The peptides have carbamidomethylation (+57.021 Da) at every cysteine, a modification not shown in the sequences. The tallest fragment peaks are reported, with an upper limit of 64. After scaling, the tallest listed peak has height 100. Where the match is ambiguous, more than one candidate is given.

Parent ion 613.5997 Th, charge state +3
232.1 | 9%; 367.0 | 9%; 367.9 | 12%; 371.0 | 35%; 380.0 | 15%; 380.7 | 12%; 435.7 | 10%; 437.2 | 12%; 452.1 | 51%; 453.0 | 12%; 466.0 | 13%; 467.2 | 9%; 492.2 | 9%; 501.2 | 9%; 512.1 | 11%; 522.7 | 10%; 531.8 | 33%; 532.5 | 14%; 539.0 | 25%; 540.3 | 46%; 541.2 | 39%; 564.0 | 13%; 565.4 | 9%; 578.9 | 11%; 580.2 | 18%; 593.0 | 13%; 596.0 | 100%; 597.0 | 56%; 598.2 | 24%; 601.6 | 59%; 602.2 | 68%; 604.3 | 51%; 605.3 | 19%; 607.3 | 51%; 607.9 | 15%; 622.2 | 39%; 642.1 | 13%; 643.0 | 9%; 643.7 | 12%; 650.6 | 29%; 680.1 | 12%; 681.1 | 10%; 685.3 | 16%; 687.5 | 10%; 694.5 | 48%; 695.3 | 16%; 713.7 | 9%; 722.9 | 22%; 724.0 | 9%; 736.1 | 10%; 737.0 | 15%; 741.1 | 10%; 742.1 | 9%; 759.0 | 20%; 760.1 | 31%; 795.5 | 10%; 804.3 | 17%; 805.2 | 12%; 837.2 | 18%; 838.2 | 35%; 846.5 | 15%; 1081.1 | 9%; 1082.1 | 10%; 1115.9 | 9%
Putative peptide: KSGYDEPSSEYGSGYGR (confidence 0.99)
Modified residues: none; Error: +1.0 ppm; Order not shown by the fragments: K1-E6, S8-E10, G16-R17
Ions assigned:
232.1: y2 +GR
452.1: y4 +GY
539.0: y5 +S
596.0: y6 +G
759.0: y7 +Y
531.8: y10(2+) +SSE
580.2: y11(2+) +P
680.1: b6
540.3: b10(2+)
622.2: b11(2+) +Y
650.6: b12(2+) +G
694.5: b13(2+) +S
722.9: b14(2+) +G
804.3: b15(2+) +Y
741.1: y7-18
760.1: b7-17
713.7: b14-18(2+)
380.0: y7(2+) or b7-18(2+)
607.3: precursor-18(3+)
453.0: y4 M+1

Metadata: The digestion used trypsin. The fragments were produced by CID. MS2 resolution: low (0.5 m/z tolerance).